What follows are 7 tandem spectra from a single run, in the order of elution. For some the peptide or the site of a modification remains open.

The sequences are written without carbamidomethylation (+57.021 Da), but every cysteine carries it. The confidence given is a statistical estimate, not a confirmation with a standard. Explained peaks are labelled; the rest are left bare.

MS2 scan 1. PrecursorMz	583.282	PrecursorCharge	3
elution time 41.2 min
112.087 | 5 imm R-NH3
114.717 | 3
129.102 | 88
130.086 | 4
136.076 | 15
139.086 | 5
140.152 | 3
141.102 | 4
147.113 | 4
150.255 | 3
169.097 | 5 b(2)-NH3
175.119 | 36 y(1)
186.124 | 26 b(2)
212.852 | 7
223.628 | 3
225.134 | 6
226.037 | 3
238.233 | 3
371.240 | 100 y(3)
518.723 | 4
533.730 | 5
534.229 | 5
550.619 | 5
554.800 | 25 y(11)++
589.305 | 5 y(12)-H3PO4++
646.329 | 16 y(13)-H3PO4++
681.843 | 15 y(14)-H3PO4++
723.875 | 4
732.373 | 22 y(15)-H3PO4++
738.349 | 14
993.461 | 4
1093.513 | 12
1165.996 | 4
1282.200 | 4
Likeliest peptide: GKTANS[Phospho]PGSGARPDPVR as its M+1 isotope
How sure: leaning

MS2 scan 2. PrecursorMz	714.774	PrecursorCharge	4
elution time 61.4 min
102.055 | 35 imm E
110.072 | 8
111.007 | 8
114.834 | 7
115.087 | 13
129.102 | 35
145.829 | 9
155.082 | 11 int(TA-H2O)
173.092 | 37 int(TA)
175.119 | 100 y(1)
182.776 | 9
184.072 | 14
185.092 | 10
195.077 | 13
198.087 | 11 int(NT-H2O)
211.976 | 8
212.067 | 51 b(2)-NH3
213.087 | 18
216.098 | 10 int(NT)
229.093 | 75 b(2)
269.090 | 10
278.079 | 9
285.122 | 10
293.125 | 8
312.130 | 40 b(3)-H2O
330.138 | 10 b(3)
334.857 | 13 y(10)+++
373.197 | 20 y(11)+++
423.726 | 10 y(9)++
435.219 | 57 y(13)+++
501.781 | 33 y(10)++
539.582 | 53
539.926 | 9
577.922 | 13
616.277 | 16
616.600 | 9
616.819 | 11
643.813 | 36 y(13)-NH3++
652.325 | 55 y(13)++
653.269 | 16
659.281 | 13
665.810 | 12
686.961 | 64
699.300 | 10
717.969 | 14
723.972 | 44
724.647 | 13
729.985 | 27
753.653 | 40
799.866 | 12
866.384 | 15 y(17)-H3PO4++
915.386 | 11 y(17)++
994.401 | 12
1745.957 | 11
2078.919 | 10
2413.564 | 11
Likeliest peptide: NNTAAET[Phospho]EDDES[Phospho]DGEDRGGGTSGVRR as its M+1 isotope
How sure: leaning
Other contenders: NNT[Phospho]AAETEDDES[Phospho]DGEDRGGGTSGVRR as its M+1 isotope - doubtful

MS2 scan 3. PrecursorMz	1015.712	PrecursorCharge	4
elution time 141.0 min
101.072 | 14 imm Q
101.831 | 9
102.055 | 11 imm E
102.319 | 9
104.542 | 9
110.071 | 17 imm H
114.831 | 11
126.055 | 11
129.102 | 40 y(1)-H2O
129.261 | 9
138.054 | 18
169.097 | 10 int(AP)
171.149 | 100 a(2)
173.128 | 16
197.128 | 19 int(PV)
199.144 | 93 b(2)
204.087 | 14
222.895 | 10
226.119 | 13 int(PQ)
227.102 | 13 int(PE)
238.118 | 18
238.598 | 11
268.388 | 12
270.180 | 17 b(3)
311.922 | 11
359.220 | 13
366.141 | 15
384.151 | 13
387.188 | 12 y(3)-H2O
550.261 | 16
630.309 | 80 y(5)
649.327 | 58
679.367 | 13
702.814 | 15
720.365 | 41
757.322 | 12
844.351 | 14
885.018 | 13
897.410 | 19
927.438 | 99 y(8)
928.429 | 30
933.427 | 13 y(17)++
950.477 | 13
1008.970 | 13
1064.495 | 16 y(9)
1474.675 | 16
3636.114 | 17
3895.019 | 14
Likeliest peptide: VVAPVES[Phospho]HVPESNQAQGESPAAN[Deamidated]EGTTVQHPEAPQEEK as its M+1 isotope
How sure: doubtful
Other contenders: VVAPVES[Phospho]HVPESN[Deamidated]QAQGESPAANEGTTVQHPEAPQEEK as its M+1 isotope - doubtful; VVAPVESHVPESNQAQGES[Phospho]PAANEGTTVQHPEAPQEEK as its M+2 isotope - doubtful

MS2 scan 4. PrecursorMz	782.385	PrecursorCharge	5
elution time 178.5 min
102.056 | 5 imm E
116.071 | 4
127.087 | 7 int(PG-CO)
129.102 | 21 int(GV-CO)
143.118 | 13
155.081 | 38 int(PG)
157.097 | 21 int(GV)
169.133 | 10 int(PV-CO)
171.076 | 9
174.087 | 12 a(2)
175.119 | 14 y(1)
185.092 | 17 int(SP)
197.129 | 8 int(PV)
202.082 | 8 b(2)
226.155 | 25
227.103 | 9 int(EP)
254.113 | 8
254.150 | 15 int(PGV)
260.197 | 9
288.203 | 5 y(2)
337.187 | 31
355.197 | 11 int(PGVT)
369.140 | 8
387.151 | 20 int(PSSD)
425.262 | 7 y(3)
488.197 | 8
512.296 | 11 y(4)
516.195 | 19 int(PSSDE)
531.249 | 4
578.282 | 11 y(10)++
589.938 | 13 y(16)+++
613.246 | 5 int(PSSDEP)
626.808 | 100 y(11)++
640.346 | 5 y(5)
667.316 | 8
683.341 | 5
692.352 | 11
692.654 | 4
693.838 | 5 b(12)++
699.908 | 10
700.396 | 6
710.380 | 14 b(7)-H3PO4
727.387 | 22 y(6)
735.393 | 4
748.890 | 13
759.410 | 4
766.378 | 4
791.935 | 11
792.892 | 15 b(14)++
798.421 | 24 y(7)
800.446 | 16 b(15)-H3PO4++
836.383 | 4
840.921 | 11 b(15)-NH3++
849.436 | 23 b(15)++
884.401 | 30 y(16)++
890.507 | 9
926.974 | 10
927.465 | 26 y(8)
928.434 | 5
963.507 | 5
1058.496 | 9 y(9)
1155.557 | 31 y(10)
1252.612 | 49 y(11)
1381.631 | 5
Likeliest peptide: NSPVTKT[Phospho]PPRDLPTIPGVTSPSSDEPPMEASQSHLR as its M+2 isotope
How sure: tentative
Other contenders: NSPVT[Phospho]KTPPRDLPTIPGVTSPSSDEPPMEASQSHLR as its M+2 isotope - doubtful; NS[Phospho]PVTKTPPRDLPTIPGVTSPSSDEPPMEASQSHLR as its M+2 isotope - doubtful

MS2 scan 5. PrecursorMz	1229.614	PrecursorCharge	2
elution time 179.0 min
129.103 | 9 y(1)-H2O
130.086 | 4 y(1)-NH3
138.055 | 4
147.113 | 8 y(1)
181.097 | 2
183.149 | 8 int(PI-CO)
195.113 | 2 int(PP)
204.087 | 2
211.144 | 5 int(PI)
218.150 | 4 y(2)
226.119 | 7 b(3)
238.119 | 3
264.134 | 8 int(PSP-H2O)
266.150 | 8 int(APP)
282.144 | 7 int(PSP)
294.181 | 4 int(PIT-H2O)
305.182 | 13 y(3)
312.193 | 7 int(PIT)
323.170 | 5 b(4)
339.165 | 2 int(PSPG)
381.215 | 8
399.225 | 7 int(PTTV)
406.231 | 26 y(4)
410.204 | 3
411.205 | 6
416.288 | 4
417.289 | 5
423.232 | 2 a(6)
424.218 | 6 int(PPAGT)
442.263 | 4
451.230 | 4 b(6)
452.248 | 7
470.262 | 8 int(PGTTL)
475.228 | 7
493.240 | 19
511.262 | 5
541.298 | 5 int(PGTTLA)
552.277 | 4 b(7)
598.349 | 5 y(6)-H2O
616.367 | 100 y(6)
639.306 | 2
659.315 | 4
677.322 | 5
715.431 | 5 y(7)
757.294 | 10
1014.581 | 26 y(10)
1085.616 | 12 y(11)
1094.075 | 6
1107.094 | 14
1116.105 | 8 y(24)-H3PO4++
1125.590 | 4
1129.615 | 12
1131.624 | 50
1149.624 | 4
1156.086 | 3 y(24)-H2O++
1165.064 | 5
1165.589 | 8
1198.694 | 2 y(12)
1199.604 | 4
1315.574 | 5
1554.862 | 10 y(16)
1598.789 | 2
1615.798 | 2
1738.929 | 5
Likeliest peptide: GAPPAGTS[Phospho]PSPGTTLAPTTVPITSAK as its M+1 isotope
How sure: tentative
Other contenders: GAPPAGTSPS[Phospho]PGTTLAPTTVPITSAK as its M+1 isotope - tentative

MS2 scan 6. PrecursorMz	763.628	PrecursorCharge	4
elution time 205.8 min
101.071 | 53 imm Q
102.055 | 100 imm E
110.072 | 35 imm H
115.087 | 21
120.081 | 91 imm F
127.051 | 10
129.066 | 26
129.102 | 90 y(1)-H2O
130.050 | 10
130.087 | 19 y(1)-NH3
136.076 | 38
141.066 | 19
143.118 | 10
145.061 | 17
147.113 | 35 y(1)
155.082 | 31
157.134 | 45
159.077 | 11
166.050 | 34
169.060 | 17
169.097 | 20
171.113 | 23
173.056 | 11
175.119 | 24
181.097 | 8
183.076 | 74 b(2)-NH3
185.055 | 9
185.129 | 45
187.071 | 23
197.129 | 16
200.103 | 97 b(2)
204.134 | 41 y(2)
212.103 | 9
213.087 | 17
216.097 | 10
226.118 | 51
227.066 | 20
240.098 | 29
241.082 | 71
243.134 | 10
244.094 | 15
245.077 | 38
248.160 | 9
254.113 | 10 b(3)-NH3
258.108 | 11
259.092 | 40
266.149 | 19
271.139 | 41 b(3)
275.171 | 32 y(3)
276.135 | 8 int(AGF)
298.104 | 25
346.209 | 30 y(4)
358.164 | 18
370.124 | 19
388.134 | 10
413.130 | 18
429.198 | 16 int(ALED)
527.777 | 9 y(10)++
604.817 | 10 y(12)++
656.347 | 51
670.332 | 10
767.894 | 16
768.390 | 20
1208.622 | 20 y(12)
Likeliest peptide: AQALEDLAGFKELFQT[Phospho]PGHTEELVAAGK as its M+1 isotope
How sure: fairly confident

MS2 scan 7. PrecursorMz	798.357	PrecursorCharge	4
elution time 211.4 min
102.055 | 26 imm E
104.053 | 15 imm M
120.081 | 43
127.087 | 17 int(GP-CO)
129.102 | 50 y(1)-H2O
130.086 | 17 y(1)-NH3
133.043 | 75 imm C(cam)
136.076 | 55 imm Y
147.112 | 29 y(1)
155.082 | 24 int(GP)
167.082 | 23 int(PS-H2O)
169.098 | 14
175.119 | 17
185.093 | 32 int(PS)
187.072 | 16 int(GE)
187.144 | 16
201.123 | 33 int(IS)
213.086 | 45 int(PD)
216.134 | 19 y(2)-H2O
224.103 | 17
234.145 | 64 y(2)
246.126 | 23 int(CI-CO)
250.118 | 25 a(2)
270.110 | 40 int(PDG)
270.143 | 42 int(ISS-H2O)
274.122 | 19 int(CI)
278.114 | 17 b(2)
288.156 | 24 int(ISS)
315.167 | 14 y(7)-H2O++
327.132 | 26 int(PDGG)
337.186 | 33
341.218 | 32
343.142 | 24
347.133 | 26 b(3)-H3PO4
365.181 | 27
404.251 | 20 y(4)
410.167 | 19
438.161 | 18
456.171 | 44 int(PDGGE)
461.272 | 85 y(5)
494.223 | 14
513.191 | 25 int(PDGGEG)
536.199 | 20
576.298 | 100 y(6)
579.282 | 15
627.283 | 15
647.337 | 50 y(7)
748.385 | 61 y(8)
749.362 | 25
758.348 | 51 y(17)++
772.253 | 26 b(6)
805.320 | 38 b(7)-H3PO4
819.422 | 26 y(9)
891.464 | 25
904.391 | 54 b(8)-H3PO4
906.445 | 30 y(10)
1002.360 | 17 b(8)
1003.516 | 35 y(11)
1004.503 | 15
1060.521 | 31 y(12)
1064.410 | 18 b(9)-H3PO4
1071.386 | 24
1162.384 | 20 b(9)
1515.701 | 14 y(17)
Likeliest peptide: NYS[Phospho]PTEMVCISSLLPDGGEGPSATAN[Deamidated]GGLSK
How sure: fairly confident

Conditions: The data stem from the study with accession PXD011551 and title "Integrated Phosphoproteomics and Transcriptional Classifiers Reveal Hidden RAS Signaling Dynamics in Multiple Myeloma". The biological material was derived from Homo sapiens. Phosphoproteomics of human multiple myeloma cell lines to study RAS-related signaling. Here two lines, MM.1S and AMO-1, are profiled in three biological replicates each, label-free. Sample details: health: multiple myeloma; strain: MM.1S; extract: phosphopeptide enrichment (Fe3+-IMAC). Peptides were generated by digestion with trypsin. Peptides were fragmented with HCD and the spectra were recorded on Q Exactive Plus.